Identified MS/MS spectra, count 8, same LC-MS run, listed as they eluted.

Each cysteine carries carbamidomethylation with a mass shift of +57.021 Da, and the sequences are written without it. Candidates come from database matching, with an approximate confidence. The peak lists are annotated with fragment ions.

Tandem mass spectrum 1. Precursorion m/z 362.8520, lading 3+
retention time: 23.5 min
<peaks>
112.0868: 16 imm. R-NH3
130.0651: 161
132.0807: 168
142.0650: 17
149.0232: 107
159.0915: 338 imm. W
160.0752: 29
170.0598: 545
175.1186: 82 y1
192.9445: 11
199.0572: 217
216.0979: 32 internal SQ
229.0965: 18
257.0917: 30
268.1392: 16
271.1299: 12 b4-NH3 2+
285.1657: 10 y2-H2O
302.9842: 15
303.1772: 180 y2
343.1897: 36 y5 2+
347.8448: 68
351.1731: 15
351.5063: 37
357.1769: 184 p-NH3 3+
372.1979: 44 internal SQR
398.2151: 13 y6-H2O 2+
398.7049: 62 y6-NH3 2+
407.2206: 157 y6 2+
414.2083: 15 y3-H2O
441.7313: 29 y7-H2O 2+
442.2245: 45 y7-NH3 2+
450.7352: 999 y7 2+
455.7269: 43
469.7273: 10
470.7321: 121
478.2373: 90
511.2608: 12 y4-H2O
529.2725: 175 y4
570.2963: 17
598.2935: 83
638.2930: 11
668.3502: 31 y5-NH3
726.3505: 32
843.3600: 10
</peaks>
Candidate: WSQRPEQR
Estimated confidence: secure
Could also be: none found
Monoisotopic mass: 1085.5366 Da
Intensity explained: 57%
Source protein: Lymphocyte-specific protein 1 (LSP1, P33241)
Protein's organism: Homo sapiens

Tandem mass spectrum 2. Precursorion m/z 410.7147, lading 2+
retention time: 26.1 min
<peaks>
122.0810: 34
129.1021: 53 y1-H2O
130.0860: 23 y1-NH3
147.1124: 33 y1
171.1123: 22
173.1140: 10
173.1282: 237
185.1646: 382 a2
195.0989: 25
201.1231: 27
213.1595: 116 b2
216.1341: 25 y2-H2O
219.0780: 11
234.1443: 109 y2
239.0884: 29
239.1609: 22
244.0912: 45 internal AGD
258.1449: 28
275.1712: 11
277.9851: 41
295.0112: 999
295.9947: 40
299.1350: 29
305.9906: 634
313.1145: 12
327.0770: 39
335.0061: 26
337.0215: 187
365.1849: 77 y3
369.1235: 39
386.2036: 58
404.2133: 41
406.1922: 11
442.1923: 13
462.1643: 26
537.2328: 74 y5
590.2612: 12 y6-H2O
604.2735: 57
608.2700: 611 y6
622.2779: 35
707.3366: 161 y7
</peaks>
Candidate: IVAGDMSK
Estimated confidence: secure
Could also be: none found
Monoisotopic mass: 819.4160 Da
Intensity explained: 39%
Source protein: Lymphocyte-specific protein 1 (LSP1, P33241)
Protein's organism: Homo sapiens

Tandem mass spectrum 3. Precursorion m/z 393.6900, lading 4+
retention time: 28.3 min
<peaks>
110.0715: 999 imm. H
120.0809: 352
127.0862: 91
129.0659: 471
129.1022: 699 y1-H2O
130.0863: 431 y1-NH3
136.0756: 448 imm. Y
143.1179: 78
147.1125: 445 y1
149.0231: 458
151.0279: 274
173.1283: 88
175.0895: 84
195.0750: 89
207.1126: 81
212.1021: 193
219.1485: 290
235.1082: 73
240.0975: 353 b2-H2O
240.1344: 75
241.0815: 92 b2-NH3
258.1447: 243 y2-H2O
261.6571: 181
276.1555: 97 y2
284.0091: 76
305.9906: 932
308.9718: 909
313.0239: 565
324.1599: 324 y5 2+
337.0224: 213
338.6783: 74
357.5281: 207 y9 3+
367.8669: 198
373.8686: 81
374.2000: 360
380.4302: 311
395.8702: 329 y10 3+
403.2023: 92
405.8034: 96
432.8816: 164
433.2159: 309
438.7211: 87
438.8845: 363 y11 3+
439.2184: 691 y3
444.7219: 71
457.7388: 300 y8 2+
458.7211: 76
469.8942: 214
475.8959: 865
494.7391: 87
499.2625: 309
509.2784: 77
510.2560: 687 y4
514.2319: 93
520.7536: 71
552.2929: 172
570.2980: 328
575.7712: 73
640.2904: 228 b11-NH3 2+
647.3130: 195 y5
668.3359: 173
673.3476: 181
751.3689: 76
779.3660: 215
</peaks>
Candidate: EQEDRPGLHAYEK
Estimated confidence: secure
Could also be: none found
Monoisotopic mass: 1570.7376 Da
Intensity explained: 41%
Source protein: Lymphocyte-specific protein 1 (LSP1, P33241)
Protein's organism: Homo sapiens

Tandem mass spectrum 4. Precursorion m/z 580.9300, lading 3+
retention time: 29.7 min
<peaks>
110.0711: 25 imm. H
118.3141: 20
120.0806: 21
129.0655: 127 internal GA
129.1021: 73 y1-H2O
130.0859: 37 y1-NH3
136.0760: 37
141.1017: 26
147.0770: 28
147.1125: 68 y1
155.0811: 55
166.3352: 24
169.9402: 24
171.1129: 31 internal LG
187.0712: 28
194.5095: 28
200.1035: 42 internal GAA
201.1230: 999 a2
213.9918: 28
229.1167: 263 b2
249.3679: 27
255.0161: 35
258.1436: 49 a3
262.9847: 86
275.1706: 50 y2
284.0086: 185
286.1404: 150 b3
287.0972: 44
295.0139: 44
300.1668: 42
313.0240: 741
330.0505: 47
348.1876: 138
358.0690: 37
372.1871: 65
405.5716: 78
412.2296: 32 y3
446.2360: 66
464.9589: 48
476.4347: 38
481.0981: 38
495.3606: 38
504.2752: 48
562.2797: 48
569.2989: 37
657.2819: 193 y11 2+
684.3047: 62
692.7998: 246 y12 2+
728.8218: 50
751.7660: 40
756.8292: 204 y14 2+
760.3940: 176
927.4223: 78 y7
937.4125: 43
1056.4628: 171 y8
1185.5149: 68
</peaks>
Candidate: N(+0.98)LGAAGAEEEQEEHQK
Estimated confidence: probable
Could also be: none found
Monoisotopic mass: 1739.7598 Da
Intensity explained: 51%
Source protein: Lymphocyte-specific protein 1 (LSP1, P33241)
Protein's organism: Homo sapiens

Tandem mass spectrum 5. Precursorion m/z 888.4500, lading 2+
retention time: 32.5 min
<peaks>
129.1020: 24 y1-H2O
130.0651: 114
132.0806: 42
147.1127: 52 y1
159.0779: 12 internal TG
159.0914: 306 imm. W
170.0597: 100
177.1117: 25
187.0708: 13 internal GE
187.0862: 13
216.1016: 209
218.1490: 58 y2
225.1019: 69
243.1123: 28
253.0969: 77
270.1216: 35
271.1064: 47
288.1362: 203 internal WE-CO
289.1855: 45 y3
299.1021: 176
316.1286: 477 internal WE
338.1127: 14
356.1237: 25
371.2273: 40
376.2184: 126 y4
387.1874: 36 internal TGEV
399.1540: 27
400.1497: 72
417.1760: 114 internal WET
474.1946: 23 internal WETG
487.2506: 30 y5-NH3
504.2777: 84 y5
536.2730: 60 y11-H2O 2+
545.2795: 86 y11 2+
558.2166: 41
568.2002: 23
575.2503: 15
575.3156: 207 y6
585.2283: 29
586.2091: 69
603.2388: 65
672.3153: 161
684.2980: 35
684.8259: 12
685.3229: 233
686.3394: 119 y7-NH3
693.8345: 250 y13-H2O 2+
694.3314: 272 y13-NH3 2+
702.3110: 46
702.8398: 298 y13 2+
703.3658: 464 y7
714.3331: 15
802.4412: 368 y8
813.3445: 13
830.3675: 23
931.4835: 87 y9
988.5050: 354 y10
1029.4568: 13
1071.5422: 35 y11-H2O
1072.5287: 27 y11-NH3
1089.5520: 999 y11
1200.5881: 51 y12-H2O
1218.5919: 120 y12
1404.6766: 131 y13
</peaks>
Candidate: KSRWETGEVQAQSAAK
Estimated confidence: probable
Could also be: none found
Monoisotopic mass: 1774.8962 Da
Intensity explained: 74%
Source protein: Lymphocyte-specific protein 1 (LSP1, P33241)
Protein's organism: Homo sapiens

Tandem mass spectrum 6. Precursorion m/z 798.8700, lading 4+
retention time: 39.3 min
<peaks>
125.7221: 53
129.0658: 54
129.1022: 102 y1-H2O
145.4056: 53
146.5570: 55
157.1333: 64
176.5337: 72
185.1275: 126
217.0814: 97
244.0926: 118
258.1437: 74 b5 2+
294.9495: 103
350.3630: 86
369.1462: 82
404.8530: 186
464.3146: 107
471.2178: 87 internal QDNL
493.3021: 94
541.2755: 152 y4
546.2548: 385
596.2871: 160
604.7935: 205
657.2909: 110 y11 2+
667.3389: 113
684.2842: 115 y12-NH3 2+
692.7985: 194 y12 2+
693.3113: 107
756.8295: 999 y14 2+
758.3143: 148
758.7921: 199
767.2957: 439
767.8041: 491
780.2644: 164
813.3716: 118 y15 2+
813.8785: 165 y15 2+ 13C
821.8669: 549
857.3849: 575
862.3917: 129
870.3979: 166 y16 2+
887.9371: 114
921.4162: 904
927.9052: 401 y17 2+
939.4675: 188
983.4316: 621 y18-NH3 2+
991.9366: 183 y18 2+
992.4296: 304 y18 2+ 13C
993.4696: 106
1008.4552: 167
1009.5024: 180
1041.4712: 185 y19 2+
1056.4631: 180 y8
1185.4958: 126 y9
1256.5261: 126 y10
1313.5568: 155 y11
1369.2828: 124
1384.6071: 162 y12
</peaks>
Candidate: LSKEGPGPEDTVQDNLGAAGAEEEQEEHQK
Estimated confidence: probable
Could also be: none found
Monoisotopic mass: 3191.4491 Da
Intensity explained: 41%
Source protein: Lymphocyte-specific protein 1 (LSP1, P33241)
Protein's organism: Homo sapiens

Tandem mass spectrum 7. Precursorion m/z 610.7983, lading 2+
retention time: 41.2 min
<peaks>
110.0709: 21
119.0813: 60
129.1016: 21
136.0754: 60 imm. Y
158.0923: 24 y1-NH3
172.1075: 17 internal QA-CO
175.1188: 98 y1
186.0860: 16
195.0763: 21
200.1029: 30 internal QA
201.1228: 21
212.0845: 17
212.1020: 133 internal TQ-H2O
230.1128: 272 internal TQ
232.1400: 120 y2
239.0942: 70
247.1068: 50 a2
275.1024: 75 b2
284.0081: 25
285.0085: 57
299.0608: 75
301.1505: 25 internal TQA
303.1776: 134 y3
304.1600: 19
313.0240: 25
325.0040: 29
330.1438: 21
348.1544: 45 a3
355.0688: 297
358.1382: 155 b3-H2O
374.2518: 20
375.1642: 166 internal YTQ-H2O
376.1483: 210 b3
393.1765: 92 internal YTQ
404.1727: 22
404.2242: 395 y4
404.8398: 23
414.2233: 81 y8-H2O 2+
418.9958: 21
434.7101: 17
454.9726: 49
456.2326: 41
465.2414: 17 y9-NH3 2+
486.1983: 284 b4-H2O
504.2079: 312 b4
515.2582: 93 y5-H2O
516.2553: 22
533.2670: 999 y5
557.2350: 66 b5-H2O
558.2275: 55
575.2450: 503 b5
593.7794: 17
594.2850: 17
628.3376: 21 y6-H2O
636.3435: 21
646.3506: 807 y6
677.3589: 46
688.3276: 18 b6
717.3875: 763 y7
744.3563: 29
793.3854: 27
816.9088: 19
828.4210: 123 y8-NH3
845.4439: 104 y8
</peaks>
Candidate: (-17.03)-QYTQAIETAGR
Estimated confidence: secure
Could also be: none found
Monoisotopic mass: 1219.5833 Da
Intensity explained: 84%
Source protein: Lymphocyte-specific protein 1 (LSP1, P33241)
Protein's organism: Homo sapiens

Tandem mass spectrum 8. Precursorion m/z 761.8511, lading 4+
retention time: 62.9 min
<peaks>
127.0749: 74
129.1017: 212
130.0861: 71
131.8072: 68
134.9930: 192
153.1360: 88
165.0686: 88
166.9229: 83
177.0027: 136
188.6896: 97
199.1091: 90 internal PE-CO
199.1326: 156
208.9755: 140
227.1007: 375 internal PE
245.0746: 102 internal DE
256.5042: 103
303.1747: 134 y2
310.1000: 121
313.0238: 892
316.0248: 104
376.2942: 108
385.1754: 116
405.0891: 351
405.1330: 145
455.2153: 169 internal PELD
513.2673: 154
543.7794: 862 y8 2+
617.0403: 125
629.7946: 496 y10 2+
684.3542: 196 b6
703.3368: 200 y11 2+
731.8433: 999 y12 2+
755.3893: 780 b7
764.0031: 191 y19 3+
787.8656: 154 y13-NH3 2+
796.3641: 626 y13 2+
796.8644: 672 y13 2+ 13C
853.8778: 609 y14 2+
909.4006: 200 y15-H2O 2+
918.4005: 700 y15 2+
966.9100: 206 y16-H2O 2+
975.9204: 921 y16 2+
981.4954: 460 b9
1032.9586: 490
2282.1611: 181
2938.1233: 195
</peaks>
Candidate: (+42.01)-SLKPSEAPELDEDEGFGDWSQRPEQR
Estimated confidence: probable
Could also be: none found
Monoisotopic mass: 3043.3795 Da
Intensity explained: 67%
Source protein: Lymphocyte-specific protein 1 (LSP1, P33241)
Protein's organism: Homo sapiens

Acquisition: The analysed material came from Homo sapiens. Fragmented by HCD.